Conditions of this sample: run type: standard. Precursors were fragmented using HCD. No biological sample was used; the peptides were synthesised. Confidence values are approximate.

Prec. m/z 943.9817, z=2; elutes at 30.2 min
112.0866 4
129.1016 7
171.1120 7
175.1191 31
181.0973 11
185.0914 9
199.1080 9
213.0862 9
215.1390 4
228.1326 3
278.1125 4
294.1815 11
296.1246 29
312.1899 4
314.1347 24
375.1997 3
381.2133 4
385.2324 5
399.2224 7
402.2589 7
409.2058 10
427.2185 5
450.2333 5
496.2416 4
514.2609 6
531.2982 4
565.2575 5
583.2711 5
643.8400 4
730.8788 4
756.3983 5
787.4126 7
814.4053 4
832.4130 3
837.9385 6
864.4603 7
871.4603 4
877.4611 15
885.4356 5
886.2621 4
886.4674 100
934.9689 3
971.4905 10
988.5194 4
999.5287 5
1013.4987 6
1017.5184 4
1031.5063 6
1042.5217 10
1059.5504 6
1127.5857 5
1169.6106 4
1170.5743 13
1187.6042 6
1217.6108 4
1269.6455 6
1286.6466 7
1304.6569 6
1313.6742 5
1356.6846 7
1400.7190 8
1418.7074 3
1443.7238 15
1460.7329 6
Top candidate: DPTLSSVQASQLEEARR, probability 0.99
Chemical formula: C77H131N25O30
Error: -0.3 ppm
Matched intensity: 79%
Labelled peaks:
- 112.0866: imm(R-NH3)
- 171.1120: internal PT-CO
- 175.1191: y1
- 181.0973: internal PT-H2O
- 185.0914: a2
- 199.1080: internal PT
- 213.0862: b2
- 215.1390: internal TL
- 228.1326: internal VQ
- 294.1815: internal PTL-H2O
- 296.1246: b3-H2O
- 312.1899: internal PTL
- 314.1347: b3
- 385.2324: y3-NH3
- 399.2224: a4
- 402.2589: y3
- 409.2058: b4-H2O
- 427.2185: b4
- 496.2416: b5-H2O
- 514.2609: b5
- 531.2982: y4
- 583.2711: b6-H2O
- 643.8400: y11²⁺
- 730.8788: y13²⁺
- 756.3983: y6-NH3
- 787.4126: y14²⁺
- 837.9385: y15²⁺
- 877.4611: y16-H2O²⁺
- 886.4674: y16²⁺
- 934.9689: prec-H2O²⁺
- 971.4905: y8-NH3
- 988.5194: y8
- 1042.5217: y9-NH3
- 1059.5504: y9
- 1169.6106: y10-H2O
- 1170.5743: y10-NH3
- 1187.6042: y10
- 1269.6455: y11-NH3
- 1356.6846: b13
- 1443.7238: y13-NH3
- 1460.7329: y13